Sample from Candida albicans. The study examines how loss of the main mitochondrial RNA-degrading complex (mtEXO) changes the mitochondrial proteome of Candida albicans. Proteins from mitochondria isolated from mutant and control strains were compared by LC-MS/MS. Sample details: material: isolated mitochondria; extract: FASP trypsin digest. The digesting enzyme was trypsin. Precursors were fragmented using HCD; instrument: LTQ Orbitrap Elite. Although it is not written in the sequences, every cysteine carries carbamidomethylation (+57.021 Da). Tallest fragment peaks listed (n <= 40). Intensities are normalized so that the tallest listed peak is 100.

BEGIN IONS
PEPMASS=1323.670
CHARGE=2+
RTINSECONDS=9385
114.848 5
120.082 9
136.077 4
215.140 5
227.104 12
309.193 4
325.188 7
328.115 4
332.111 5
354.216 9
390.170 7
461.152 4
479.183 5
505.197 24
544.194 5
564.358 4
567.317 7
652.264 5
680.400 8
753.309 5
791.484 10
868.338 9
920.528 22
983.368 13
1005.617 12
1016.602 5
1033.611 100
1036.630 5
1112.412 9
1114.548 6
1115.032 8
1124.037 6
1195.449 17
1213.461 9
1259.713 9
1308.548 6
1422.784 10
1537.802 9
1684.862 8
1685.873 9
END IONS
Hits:
  KGPAPLNLEIPEYDFTDDETLLVG: fairly high
Molecular formula: C120H184N26O41
Bond coverage: 9 of 23
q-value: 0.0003
From protein: Cytochrome b-c1 complex subunit Rieske, mitochondrial (RIP1, A0A1D8PJX3)
Protein positions: 190-213
Species: Candida albicans
Neutral mass: 2645.325 Da
Identified fragments: 1033.611 -> b10; 505.197 -> int. PEYD; 920.528 -> b9; 227.104 -> int. PE; 1005.617 -> a10; 791.484 -> b8; 1422.784 -> b13; 354.216 -> b4; 1259.713 -> b12; 120.082 -> Imm-F; 1537.802 -> b14; 1685.873 -> b15 isotope; 1115.032 -> b20-NH3 2+; 680.400 -> int. PLNLEI; 1684.862 -> b15; 567.317 -> int. PLNLE; 390.170 -> int. PEY; 325.188 -> int. PLN; 652.264 -> int. PEYDF; 479.183 -> int. DFTD; 332.111 -> int. TDD; 215.140 -> int. TL; 461.152 -> int. TDDE; 136.077 -> Imm-Y; 564.358 -> b6